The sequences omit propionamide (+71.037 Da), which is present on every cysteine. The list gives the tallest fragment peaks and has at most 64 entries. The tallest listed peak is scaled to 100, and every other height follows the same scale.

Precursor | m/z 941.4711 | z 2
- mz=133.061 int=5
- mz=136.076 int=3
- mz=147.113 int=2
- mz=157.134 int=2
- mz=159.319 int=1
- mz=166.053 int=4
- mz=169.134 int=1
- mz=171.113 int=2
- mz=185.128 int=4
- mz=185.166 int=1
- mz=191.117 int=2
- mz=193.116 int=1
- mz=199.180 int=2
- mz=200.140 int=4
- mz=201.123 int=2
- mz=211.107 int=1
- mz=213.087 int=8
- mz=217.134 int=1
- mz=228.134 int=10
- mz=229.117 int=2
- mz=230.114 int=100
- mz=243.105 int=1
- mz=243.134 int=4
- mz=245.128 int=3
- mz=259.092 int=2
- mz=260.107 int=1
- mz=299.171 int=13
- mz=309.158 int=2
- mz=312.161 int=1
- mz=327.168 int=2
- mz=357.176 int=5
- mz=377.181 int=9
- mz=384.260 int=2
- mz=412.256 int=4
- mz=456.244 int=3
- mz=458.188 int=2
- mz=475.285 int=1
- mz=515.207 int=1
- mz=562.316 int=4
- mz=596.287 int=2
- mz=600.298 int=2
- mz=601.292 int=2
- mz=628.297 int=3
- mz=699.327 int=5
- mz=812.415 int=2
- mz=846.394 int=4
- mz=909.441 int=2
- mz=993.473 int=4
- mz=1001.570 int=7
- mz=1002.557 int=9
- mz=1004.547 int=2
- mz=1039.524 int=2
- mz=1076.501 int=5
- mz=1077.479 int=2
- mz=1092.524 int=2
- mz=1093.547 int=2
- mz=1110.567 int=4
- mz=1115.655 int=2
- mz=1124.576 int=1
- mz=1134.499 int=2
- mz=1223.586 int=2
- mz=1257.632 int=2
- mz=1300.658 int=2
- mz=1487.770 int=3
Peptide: ALNLPSSGEGLAFFTFPN [98%]
Modified residues: none | Elemental formula: C88H128N20O26 | Precursor mass error: -1.7 ppm | Backbone bonds with an ion: 9 of 17 | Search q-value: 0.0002 | Protein: Heme oxygenase 1 (HMOX1, Q5E9F2) | Position in protein: 155-172 | Observed mass: 1880.928 Da | Specificity: one end was not made by the enzyme
Ion assignments: 133.061 [y1]; 230.114 [y2]; 377.181 [y3]; 185.128 [b2]; 299.171 [b3]; 412.256 [b4]; 1039.524 [b11]; 1110.567 [b12]; 1257.632 [b13]; 213.087 [y2-NH3]; 909.441 [b10-NH3]; 1093.547 [b12-NH3]; 1487.770 [b15-H2O]; 157.134 [a2]; 384.260 [a4]; 171.113 [GL internal]; 200.140 [LN-CO internal]; 217.134 [FP-CO internal]; 228.134 [LN internal]; 245.128 [FP internal]; 357.176 [GEGL internal]; 458.188 [PSSGE internal]; 515.207 [PSSGEG internal]

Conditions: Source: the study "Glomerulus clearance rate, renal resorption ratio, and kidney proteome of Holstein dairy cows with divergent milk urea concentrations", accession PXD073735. The origin of the sample is Bos taurus. Experimental condition: strain: German Holstein; material: kidney cortex and medulla; medium: total mixed ration, 15% crude protein. The digestion used trypsin. MS instrument: Q Exactive HF.